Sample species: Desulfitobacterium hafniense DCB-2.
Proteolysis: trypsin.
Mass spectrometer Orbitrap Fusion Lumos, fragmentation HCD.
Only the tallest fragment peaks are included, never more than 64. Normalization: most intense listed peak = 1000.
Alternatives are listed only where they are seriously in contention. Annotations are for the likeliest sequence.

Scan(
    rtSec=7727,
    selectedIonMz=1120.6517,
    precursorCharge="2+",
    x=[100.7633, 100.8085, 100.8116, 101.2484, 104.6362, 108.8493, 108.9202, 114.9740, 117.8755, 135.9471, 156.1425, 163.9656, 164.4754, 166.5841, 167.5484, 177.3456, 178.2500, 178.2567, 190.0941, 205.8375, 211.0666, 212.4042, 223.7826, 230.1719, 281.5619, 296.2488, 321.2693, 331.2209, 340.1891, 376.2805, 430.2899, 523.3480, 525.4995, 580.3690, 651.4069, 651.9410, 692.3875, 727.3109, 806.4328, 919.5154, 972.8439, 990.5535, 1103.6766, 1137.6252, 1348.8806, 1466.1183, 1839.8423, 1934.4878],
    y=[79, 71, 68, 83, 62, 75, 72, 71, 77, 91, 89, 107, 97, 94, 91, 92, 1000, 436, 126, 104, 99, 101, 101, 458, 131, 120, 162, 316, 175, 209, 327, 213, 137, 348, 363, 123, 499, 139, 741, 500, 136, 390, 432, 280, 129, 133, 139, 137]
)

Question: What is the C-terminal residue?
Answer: Lysine [K].

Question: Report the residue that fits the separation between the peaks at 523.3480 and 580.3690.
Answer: A gap of 57.0210 fits glycine (G), residue mass 57.0215.

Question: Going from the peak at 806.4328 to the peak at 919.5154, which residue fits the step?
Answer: Spacing 113.0826 -> leucine or isoleucine (L/I), residue mass 113.0841.

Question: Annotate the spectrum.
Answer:
  376.2805 y1
  523.3480 y2
  580.3690 y3
  651.4069 y4
  1103.6766 y8
  331.2209 b1
  430.2899 b2
  692.3875 b4
  806.4328 b5
  919.5154 b6
  990.5535 b7
  1137.6252 b8
  340.1891 PLE internal
  230.1719 cleaved tag

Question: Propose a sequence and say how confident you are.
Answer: {"[TMT6plex]-TVFDNIAFPLEIAGFK[TMT6plex]": "very strong, 99%"}

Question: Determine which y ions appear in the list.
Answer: y1, y2, y3, y4 and y8.